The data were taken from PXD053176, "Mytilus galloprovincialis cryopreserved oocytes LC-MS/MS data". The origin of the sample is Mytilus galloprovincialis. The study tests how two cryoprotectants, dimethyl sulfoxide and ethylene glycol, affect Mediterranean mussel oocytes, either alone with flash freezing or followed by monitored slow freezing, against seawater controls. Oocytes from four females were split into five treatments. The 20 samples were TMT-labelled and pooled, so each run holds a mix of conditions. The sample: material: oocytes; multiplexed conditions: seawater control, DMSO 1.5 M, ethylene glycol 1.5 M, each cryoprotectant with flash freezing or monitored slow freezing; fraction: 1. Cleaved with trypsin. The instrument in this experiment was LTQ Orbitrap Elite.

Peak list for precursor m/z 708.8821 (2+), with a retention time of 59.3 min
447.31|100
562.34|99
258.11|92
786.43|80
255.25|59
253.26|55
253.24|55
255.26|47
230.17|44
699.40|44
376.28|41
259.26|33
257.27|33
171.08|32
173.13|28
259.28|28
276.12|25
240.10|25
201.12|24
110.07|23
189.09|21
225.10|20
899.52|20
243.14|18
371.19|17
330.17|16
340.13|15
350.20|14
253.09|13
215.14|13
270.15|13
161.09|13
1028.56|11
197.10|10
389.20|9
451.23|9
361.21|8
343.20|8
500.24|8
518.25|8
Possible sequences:
* TSSLEISHDAK(+229.16): very strong, 99%
PTMs: a TMT 6/10/11-plex tag on K11
Molecular formula: C57[13C]4H102N15[15N]O22
Precursor error: +2.6 ppm
Explained intensity: 69%
Protein's organism: Mytilus galloprovincialis
Precursor neutral mass: 1415.750 Da
Peaks accounted for: 110.07 -> H immonium; 161.09 -> a2; 171.08 -> b2-18; 173.13 -> internal SL-28; 189.09 -> b2; 197.10 -> internal SH-28; 201.12 -> internal SL; 215.14 -> internal LE-28; 225.10 -> internal SH; 230.17 -> tag ion; 243.14 -> internal LE; 253.09 -> internal HD; 258.11 -> b3-18; 276.12 -> b3; 330.17 -> internal SLE; 340.13 -> internal SHD; 361.21 -> a4; 371.19 -> b4-18; 376.28 -> y1; 389.20 -> b4; 447.31 -> y2; 500.24 -> b5-18; 518.25 -> b5; 562.34 -> y3; 699.40 -> y4; 786.43 -> y5; 899.52 -> y6; 1028.56 -> y7